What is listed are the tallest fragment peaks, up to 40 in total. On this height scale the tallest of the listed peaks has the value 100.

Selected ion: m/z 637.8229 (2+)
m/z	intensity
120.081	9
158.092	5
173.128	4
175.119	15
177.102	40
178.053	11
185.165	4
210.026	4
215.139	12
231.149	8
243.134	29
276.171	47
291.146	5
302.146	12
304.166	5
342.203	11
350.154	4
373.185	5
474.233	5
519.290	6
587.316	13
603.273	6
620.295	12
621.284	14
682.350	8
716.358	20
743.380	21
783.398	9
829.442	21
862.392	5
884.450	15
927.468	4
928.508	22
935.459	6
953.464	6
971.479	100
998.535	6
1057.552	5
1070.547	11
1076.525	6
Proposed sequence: [+57.0215]-FVSTTYSGVTR [moderate]
Identified fragments:
120.081	9	immonium F
158.092	5	y1-17
173.128	4	unknown
175.119	15	y1
177.102	40	a1
178.053	11	unknown
185.165	4	unknown
210.026	4	unknown
215.139	12	unknown
231.149	8	unknown
243.134	29	unknown
276.171	47	y2
291.146	5	unknown
302.146	12	unknown
304.166	5	b2
342.203	11	unknown
350.154	4	unknown
373.185	5	b3-18
474.233	5	b4-18
519.290	6	y5
587.316	13	unknown
603.273	6	unknown
620.295	12	unknown
621.284	14	unknown
682.350	8	y6
716.358	20	unknown
743.380	21	unknown
783.398	9	y7
829.442	21	unknown
862.392	5	unknown
884.450	15	y8
927.468	4	unknown
928.508	22	unknown
935.459	6	unknown
953.464	6	y9-18
971.479	100	y9
998.535	6	unknown
1057.552	5	unknown
1070.547	11	y10
1076.525	6	unknown

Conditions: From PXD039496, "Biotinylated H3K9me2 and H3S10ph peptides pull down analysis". Sampled organism(s): Mus musculus. The sample: strain: EGFP-SSC cell line; material: spermatogonial stem cell lysate; time: 48 h differentiation co-culture; extract: biotin-streptavidin peptide pull-down, on-bead digest. Proteins were cut into peptides with trypsin. The mass spectrometer was Orbitrap Fusion Lumos. Fragment m/z values are singly charged equivalents where a charge could be assigned, and as recorded otherwise.